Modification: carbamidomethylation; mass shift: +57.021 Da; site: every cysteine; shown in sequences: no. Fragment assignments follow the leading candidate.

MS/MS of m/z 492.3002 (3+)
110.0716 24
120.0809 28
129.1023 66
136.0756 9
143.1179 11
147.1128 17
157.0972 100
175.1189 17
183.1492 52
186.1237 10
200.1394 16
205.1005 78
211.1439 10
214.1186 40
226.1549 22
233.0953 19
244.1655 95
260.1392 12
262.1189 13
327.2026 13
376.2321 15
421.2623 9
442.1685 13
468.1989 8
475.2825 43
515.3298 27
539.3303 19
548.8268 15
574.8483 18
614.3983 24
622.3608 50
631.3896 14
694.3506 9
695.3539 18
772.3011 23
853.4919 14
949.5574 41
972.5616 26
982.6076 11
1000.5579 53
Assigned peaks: 175.1189 is y1 +R; 515.3298 is y4 +NII; 614.3983 is y5 +V; 376.2321 is y6²⁺ +H; 949.5574 is y8 +PT; 475.2825 is y8²⁺; 539.3303 is y9²⁺ +K; 574.8483 is y10²⁺ +A; 631.3896 is y11²⁺ +L; 421.2623 is y11³⁺; 214.1186 is b2 +(+43.01)-GL; 327.2026 is b3 +L; 186.1237 is a2; 110.0716 is Imm-H
Peptide call: (+43.01)-GLLAKPTHVNIIR
Match confidence: more likely than not, 80%
Could also be: something unlisted (less likely, 20%)
Measured neutral mass: 1473.879 Da

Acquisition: Taxon: Phaffia rhodozyma. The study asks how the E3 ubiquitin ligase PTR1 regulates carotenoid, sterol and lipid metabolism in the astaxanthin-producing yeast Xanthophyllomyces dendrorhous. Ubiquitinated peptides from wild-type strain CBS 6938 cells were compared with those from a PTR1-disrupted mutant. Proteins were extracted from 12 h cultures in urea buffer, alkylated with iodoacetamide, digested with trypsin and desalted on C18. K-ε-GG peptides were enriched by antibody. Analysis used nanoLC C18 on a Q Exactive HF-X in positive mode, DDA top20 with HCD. Experimental condition: strain: CBS 6938; genotype: wild type; material: cells; time: 12 h culture; extract: K-ε-GG ubiquitin remnant peptide enrichment. Cleaved with trypsin. Fragmentation by HCD; spectra measured on Q Exactive HF-X.